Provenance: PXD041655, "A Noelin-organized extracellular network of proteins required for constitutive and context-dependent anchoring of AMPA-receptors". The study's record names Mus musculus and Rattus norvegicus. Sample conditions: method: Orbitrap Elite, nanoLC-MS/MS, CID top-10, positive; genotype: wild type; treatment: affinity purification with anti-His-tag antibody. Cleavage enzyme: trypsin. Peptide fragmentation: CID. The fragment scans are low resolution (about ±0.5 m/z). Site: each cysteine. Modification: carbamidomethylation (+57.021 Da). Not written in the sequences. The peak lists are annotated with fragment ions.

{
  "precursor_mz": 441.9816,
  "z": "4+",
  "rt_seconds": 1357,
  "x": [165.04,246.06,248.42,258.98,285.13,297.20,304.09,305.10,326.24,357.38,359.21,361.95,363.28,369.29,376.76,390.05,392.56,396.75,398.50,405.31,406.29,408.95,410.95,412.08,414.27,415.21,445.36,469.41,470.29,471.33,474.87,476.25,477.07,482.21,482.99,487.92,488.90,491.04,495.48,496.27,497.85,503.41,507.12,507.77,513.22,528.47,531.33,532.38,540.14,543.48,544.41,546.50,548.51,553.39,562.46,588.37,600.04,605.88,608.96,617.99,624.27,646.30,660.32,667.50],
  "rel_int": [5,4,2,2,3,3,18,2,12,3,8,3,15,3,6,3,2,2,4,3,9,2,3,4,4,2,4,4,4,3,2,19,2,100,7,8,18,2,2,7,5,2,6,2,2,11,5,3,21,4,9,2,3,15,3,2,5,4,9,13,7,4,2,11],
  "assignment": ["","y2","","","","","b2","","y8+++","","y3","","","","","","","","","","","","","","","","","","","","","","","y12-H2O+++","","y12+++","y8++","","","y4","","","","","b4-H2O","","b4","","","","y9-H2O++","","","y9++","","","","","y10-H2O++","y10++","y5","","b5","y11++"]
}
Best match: [+27.9949]-FKQVEESHKQHLAR
Confidence: tentative, 45%
Other candidates: FK[+27.9949]QVEESHKQHLAR (doubtful, 35%); something unlisted (doubtful, 20%)
These differ only in where the modification sits.
Source protein: Noelin (Olfm1, O88998)
Residues: 136-149
Species: Mus musculus
Neutral mass: 1763.897 Da